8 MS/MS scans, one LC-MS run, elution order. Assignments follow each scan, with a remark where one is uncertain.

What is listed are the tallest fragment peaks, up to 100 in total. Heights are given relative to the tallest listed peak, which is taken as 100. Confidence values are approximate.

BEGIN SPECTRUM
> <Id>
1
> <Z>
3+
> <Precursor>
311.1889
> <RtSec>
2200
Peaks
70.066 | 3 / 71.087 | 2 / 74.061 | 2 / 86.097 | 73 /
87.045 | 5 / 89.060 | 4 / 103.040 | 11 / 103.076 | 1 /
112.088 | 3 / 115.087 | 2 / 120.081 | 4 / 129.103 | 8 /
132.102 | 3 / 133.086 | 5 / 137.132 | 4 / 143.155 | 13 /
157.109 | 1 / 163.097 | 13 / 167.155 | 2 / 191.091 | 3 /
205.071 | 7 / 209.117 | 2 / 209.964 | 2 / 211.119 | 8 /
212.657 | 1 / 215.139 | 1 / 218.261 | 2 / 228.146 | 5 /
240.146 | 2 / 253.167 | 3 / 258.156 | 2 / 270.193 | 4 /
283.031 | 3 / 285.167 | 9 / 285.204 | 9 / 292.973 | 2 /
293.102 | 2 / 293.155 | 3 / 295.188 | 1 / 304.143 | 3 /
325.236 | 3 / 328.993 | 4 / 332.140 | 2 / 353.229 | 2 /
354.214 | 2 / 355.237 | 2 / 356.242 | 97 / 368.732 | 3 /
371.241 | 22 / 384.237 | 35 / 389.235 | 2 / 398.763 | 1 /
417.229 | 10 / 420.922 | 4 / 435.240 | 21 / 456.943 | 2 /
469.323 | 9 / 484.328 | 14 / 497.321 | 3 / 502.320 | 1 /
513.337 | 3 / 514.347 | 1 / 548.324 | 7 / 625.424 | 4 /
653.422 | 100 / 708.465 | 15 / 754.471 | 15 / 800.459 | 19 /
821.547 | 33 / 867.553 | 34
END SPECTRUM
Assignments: L/I immonium 86.097 | R-NH3 immonium 112.088 | y1 132.102 | b2-NH3 211.119 | y2-CH4SO 215.139 | b2 228.146 | internal IR 270.193 | b3 285.167 | internal RM(ox) 304.143 | a4 356.242 | y3-CH4SO 371.241 | b4 384.237 | y3-H2O 417.229 | y3 435.240 | a5 469.323 | y4-CH4SO 484.328 | b5 497.321 | y4 548.324 | a6 625.424 | b6 653.422 | b7 800.459
Top hit: ARGVIRM(ox)L, probability 95%
Theoretical neutral mass: 930.5433 Da | Organism: Homo sapiens | Neutral mass: 930.545 Da

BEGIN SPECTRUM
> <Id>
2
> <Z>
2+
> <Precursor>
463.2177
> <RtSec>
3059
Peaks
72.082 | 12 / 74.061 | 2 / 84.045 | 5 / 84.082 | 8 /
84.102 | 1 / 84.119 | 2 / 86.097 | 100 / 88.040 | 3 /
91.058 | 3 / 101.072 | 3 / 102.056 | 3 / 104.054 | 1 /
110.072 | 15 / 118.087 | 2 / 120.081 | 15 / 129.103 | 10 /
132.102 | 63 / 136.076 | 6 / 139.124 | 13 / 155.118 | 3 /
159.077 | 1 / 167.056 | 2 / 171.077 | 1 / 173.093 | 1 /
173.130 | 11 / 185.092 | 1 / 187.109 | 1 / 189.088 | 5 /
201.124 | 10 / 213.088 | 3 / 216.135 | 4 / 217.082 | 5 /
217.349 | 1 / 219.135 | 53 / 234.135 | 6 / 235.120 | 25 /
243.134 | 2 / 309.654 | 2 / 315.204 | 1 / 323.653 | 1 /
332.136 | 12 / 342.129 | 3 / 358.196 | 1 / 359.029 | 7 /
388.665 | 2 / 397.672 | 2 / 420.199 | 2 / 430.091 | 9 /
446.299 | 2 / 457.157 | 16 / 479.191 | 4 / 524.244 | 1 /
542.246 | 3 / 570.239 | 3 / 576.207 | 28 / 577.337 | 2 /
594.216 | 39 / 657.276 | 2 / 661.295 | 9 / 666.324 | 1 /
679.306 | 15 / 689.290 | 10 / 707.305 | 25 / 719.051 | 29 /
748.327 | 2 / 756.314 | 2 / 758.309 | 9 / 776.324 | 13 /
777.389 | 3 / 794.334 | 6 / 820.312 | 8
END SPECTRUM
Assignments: E-H2O immonium 84.045 | L/I immonium 86.097 | D immonium 88.040 | E immonium 102.056 | H immonium 110.072 | y1 132.102 | internal PD-CO 185.092 | y2-H2O 201.124 | internal PD 213.088 | y2 219.135 | b2 235.120 | b3-H2O 332.136 | internal PDE 342.129 | b7-H2O++ 388.665 | b7++ 397.672 | internal PDED 457.157 | b4 479.191 | internal PDEDI 570.239 | b5-H2O 576.207 | b5 594.216 | internal PDEDIS 657.276 | a6 679.306 | b6-H2O 689.290 | b6 707.305 | b7-H2O 776.324 | b7 794.334
Top hit: HPDEDISL, probability 85%
Theoretical neutral mass: 924.4189 Da | Organism: Homo sapiens | Neutral mass: 924.421 Da

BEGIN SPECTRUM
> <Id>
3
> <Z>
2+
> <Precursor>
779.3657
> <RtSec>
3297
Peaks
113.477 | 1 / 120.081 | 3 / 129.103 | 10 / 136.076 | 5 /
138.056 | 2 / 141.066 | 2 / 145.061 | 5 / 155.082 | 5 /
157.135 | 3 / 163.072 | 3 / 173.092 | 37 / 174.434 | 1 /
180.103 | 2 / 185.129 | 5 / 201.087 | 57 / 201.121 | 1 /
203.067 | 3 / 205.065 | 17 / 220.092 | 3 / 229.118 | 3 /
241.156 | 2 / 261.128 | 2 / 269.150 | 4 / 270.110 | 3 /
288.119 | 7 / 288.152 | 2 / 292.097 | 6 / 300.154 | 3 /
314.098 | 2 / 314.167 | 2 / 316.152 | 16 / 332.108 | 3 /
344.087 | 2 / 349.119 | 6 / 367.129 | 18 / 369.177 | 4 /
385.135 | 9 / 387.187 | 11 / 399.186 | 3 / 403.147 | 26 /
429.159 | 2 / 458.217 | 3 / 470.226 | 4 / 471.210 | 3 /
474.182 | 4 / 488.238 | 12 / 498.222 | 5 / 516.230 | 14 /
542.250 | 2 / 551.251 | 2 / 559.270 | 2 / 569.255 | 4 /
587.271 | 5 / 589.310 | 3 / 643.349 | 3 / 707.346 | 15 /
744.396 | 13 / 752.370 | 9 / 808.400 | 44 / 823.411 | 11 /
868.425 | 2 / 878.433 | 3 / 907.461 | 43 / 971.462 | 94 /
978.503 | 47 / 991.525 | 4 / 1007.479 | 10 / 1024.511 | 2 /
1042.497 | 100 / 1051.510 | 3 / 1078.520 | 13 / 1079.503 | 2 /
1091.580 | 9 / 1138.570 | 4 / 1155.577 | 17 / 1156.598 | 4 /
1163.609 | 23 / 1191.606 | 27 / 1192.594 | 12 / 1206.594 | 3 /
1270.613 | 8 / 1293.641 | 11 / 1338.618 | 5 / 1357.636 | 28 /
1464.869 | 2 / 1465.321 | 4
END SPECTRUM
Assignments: Y immonium 136.076 | y2-H2O 145.061 | internal LA-CO 157.135 | y2 163.072 | a2 173.092 | internal LA 185.129 | b2 201.087 | internal SD 203.067 | internal M(ox)G 205.065 | y3 220.092 | internal DL 229.118 | internal IM(ox) 261.128 | b3-H2O 270.110 | b3 288.119 | internal M(ox)GS 292.097 | internal DLA 300.154 | internal ESD-H2O 314.098 | internal SDL 316.152 | internal ESD 332.108 | y4-H2O 349.119 | y4 367.129 | b4-H2O 385.135 | internal SDLA 387.187 | b4 403.147 | a5 488.238 | b5-H2O 498.222 | b5 516.230 | y6 551.251 | a6 559.270 | b6-H2O 569.255 | b6 587.271 | y7-CH4SO 643.349 | y7 707.346 | y8-CH4SO 744.396 | y8 808.400 | y9-CH4SO 907.461 | y9 971.462 | y10-CH4SO 978.503 | b9 1007.479 | y10 1042.497 | b10 1078.520 | y11-CH4SO 1091.580 | y11-NH3 1138.570 | y11 1155.577 | a11 1163.609 | b11 1191.606 | y12 1270.613 | y13-CH4SO 1293.641 | y13 1357.636
Top hit: AESDLAYTRAIM(ox)GSG, probability 99%
Theoretical neutral mass: 1556.7141 Da | Organism: Homo sapiens | Neutral mass: 1556.717 Da

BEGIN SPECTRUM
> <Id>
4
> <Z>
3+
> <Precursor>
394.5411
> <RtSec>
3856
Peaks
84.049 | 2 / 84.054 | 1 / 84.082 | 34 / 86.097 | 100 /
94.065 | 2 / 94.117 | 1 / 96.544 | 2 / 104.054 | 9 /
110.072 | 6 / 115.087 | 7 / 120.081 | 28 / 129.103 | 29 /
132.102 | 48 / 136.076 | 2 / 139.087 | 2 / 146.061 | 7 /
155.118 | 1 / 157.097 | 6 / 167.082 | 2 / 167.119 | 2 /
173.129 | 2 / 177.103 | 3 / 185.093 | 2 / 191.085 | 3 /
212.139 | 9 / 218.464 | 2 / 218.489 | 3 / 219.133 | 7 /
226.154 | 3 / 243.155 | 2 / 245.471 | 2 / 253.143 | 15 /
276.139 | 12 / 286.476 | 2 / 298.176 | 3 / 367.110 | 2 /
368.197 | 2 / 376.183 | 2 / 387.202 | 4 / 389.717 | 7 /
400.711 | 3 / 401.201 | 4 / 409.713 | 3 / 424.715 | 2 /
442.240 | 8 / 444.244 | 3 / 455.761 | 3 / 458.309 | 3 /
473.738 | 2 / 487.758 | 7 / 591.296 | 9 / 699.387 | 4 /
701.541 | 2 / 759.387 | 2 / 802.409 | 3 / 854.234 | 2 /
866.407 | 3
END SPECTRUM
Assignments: none
Top hit: no confident match
Neutral mass: 1180.601 Da

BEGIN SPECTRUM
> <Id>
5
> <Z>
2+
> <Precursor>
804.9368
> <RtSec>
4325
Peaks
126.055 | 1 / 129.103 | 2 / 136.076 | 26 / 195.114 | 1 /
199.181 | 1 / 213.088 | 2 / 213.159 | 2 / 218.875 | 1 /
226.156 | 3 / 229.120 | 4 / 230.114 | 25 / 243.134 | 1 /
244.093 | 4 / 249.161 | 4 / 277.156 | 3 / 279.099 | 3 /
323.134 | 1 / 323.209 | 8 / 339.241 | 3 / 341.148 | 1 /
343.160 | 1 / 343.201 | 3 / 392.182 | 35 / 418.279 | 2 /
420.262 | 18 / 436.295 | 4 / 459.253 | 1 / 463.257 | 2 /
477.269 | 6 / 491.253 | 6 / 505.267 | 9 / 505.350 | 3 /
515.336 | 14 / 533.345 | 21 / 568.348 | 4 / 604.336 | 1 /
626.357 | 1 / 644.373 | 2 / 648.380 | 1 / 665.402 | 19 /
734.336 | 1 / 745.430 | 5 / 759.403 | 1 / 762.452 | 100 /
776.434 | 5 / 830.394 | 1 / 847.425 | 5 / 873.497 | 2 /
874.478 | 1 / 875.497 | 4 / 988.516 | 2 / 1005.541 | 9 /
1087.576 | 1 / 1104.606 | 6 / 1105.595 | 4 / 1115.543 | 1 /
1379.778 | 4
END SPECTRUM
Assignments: Y immonium 136.076 | internal PP 195.114 | y2-NH3 213.088 | internal IV 213.159 | internal PK 226.156 | b2 229.120 | y2 230.114 | internal NE 244.093 | internal YI-CO 249.161 | internal YI 277.156 | internal DY 279.099 | internal NEP-H2O 323.134 | internal PPK 323.209 | internal PKL 339.241 | internal NEP 341.148 | internal VNE 343.160 | y3 343.201 | b3 392.182 | internal PPPK 420.262 | internal PPKL 436.295 | a4 477.269 | internal DYIV 491.253 | b4 505.267 | internal PPPKL 533.345 | y5 568.348 | b5 604.336 | y6-NH3 648.380 | y6 665.402 | y7-NH3 745.430 | y7 762.452 | b7-NH3 830.394 | b7 847.425 | y8-H2O 873.497 | y8-NH3 874.478 | y9-NH3 988.516 | y9 1005.541 | y10-NH3 1087.576 | y10 1104.606 | b12 1379.778
Top hit: LDYIVNEPPPKLPN, probability 99%
Theoretical neutral mass: 1607.8559 Da | Organism: Homo sapiens | Neutral mass: 1607.859 Da

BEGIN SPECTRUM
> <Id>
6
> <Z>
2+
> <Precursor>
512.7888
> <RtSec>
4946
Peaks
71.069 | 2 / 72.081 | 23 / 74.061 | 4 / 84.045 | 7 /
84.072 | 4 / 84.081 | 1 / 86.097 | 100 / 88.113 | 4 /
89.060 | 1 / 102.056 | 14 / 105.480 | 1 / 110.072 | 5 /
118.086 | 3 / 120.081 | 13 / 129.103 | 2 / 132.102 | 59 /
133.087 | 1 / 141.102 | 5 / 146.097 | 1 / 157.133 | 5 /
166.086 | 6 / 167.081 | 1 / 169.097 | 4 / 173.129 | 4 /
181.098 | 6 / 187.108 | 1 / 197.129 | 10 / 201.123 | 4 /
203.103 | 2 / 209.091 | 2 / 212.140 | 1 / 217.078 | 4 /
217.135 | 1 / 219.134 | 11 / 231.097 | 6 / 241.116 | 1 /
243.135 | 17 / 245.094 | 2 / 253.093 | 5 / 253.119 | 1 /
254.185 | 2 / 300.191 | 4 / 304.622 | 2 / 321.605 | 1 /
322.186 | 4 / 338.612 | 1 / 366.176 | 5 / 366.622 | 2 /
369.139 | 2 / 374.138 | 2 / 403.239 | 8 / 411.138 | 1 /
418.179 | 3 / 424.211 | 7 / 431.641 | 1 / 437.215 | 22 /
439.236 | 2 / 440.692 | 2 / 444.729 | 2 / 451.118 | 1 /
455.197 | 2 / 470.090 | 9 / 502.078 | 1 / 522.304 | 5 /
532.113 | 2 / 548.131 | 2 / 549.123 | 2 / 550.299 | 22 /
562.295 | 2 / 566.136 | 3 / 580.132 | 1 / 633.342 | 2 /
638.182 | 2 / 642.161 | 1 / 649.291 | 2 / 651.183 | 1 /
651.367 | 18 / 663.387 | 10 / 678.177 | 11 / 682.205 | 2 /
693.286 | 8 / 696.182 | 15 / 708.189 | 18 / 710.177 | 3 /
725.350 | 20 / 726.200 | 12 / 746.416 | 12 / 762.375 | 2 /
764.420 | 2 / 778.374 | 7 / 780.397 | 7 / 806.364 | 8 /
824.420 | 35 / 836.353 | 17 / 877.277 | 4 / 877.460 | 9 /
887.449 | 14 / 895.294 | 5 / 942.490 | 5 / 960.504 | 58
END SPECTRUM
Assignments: T immonium 74.061 | E-H2O immonium 84.045 | L/I immonium 86.097 | E immonium 102.056 | H immonium 110.072 | y1 132.102 | a2 157.133 | y2-H2O 243.135 | b3 322.186 | internal LHD 366.176 | b4 437.215 | a5 522.304 | b5 550.299 | b6 663.387 | b7-H2O 746.416 | b7 764.420
Top hit: ALHDILTEI, probability 85%
Theoretical neutral mass: 1023.5601 Da | Organism: Homo sapiens | Neutral mass: 1023.563 Da

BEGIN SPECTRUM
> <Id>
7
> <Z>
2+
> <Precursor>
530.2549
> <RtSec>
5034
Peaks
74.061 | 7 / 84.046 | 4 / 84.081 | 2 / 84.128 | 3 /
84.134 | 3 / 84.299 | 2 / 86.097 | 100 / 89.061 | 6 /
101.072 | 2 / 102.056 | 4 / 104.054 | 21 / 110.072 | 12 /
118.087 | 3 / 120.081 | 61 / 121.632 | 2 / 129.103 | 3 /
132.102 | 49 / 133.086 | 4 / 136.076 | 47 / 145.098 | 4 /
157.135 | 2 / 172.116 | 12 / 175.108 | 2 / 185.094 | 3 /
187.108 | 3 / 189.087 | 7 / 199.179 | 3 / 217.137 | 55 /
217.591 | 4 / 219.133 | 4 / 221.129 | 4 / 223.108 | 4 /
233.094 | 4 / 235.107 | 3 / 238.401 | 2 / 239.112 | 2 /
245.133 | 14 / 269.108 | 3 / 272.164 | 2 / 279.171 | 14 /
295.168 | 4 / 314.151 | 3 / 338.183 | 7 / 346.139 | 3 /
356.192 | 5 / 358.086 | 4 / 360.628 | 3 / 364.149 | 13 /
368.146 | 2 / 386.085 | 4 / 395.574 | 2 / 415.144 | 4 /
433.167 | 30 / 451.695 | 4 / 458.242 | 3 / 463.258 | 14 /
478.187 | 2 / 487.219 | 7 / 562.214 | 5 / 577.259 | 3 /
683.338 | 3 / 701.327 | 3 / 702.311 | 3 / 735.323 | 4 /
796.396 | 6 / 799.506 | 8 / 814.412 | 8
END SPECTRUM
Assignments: a1 74.061 | L/I immonium 86.097 | F immonium 120.081 | y1 132.102 | Y immonium 136.076 | internal TS 189.087 | a2 221.129 | y2 295.168 | b3-H2O 346.139 | b3 364.149 | b4 478.187 | b5 577.259
Top hit: TFDNVTSYL, probability 55%
Neutral mass: 1058.495 Da

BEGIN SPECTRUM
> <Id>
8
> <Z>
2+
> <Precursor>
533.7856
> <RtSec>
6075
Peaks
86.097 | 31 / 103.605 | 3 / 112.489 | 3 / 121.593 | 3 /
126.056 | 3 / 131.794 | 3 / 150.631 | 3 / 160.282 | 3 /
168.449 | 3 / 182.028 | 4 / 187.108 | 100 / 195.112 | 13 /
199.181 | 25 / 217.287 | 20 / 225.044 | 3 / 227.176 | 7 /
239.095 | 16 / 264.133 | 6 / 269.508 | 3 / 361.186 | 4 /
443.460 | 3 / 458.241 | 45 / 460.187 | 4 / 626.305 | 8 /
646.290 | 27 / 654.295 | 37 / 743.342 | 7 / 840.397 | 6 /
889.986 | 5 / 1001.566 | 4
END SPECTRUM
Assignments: none
Top hit: no peptide assigned
Neutral mass: 1065.557 Da

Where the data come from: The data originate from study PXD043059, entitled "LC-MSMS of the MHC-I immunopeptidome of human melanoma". The material is from Homo sapiens. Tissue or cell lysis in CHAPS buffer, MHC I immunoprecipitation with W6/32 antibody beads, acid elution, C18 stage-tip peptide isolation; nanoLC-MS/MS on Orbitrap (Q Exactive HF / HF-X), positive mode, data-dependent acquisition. The sample: extract: MHC class I immunoprecipitated peptides. Data were acquired on peptides that had not been treated with a protease.